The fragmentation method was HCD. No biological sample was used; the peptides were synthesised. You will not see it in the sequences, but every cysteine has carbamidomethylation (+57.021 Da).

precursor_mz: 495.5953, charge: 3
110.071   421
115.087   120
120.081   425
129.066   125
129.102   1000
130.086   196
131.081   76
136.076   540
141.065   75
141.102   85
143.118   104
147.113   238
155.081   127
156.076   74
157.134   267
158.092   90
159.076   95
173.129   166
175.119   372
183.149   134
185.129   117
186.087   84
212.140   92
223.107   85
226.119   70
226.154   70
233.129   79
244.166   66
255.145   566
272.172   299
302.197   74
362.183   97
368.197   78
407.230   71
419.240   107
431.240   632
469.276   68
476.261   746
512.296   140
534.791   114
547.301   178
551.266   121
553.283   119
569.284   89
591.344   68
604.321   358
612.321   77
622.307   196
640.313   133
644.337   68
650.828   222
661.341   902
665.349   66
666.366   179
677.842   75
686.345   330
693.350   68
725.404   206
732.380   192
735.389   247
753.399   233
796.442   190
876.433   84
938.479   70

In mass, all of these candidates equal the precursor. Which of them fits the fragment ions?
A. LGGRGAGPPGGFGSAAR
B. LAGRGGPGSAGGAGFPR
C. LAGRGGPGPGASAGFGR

Answer: B
Tally of matched b and y ions: 6 for A, 16 for B and 9 for C.

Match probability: 99%
Labelled peaks: {"661.341": "y(7)", "476.261": "y(4)", "255.145": "y(2)-NH3", "120.081": "Imm-F", "175.119": "y(1)", "604.321": "y(6)", "686.345": "y(16)^2", "272.172": "y(2)", "157.134": "a(2)", "735.389": "b(9)-H2O", "753.399": "b(9)", "650.828": "y(15)^2", "725.404": "a(9)", "732.380": "y(8)", "666.366": "b(8)", "547.301": "y(5)", "512.296": "b(6)", "155.081": "int(GP)", "129.066": "int(AG)", "185.129": "b(2)", "419.240": "y(3)", "159.076": "int(SA)", "158.092": "y(1)-NH3", "186.087": "int(AGG)", "876.433": "y(10)", "368.197": "b(9)-H2O^2", "131.081": "int(SA-CO)", "141.065": "int(SA-H2O)", "938.479": "b(12)"}